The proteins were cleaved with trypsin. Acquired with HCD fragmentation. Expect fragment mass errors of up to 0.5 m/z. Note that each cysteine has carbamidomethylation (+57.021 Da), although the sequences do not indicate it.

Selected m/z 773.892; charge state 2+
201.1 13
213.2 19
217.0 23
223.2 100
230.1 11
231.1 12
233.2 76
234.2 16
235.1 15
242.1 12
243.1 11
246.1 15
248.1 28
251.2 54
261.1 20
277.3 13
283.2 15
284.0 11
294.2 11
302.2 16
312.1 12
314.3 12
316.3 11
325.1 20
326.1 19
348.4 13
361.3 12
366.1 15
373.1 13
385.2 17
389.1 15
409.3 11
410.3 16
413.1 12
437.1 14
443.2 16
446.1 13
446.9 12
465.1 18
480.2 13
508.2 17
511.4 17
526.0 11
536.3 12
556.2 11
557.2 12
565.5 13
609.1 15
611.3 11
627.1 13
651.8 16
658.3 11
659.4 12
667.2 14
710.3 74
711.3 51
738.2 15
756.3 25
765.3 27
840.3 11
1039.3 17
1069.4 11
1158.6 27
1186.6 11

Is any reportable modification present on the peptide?
Modifications to report: none.

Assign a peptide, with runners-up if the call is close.
HIDNESITEFLTK
Reliability: almost certain

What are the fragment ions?
248.1 is y2 | 361.3 is y3 | 508.2 is y4 | 738.2 is y6 | 251.2 is b2 | 366.1 is b3 | 480.2 is b4 | 609.1 is b5 | 1039.3 is b9 | 1186.6 is b10 | 233.2 is b2-H2O | 223.2 is a2